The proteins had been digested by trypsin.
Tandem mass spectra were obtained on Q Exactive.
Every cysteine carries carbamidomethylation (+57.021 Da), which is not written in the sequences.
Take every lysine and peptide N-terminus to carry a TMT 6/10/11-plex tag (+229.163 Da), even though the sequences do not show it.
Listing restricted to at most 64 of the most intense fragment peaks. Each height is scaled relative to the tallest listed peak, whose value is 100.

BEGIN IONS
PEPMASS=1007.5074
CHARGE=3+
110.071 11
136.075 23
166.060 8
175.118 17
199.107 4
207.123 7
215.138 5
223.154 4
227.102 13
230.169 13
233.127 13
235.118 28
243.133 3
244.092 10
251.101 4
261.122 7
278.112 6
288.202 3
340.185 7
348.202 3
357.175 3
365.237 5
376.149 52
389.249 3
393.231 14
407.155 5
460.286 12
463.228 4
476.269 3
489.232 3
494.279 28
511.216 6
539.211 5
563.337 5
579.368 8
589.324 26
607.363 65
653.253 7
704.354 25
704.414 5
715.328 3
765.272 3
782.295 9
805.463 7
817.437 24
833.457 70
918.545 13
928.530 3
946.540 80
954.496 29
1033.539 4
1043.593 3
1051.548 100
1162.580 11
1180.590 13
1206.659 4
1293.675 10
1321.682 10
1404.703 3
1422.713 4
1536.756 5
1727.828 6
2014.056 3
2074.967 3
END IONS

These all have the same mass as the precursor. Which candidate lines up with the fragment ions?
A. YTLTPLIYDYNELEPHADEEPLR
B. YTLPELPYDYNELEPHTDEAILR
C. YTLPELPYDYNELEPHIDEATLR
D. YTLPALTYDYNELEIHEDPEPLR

C

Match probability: 0.99
Annotated peaks:
imm. H: 110.071
imm. Y: 136.075
y1+: 175.118
PE-CO internal: 199.107
PH-CO internal: 207.123
TL internal: 215.138
PE internal: 227.102
intact tag: 230.169
PY-CO internal: 233.127
PH internal: 235.118
EL internal: 243.133
NE internal: 244.092
PY internal: 261.122
YN internal: 278.112
y2+: 288.202
LPE internal: 340.185
PHI internal: 348.202
NEL internal: 357.175
a1+: 365.237
PYD internal: 376.149
y3+: 389.249
b1+: 393.231
YNE internal: 407.155
y4+: 460.286
PHID internal: 463.228
b2-H2O+: 476.269
LPYD internal: 489.232
b2+: 494.279
PYDY internal: 539.211
a3+: 579.368
y5+: 589.324
b3+: 607.363
PYDYN internal: 653.253
y6+: 704.354
b4+: 704.414
PELPYD internal: 715.328
PYDYNE internal: 782.295
a5+: 805.463
y7+: 817.437
b5+: 833.457
a6+: 918.545
b6-H2O+: 928.530
b6+: 946.540
y8+: 954.496
y9-H2O+: 1033.539
b7+: 1043.593
y9+: 1051.548
y10-H2O+: 1162.580
y10+: 1180.590
b8+: 1206.659
y11+: 1293.675
b9+: 1321.682
y12-H2O+: 1404.703
y12+: 1422.713
y13+: 1536.756
b12+: 1727.828
y17+: 2074.967